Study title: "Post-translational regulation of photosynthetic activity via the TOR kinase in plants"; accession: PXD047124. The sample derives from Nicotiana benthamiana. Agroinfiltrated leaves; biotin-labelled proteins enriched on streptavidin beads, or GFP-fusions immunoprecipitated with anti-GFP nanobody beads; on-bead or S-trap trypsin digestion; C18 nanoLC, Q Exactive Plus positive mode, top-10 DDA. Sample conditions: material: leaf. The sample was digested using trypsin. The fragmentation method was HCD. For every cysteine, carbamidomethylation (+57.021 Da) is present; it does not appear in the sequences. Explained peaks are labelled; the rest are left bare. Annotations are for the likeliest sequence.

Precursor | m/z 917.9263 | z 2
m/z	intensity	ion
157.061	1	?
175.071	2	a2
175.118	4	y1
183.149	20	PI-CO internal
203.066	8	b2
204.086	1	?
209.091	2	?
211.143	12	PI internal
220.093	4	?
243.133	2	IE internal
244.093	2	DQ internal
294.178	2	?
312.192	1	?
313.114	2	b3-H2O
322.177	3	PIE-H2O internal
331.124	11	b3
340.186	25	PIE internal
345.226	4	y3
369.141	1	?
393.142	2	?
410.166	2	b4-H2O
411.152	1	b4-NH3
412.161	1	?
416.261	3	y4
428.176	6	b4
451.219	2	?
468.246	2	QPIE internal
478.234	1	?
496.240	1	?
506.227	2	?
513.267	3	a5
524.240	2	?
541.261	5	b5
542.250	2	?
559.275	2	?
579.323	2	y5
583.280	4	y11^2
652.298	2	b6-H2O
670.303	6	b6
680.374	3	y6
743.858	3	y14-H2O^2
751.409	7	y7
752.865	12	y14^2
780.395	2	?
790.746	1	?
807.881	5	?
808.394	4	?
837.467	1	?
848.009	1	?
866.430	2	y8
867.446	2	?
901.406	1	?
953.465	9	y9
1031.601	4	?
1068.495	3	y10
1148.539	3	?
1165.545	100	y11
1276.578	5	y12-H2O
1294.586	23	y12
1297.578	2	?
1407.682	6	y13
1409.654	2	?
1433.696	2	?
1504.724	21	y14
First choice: SDQPIEPN[Deamidated]SDATYAGLR (0.99)
Formula: C77H119N21O31
Monoisotopic mass: 1833.8381 Da
Bond coverage: 14 of 16
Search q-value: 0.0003
Measured neutral mass: 1833.838 Da
Order not fixed by the main ion series: S1-D2, G15-L16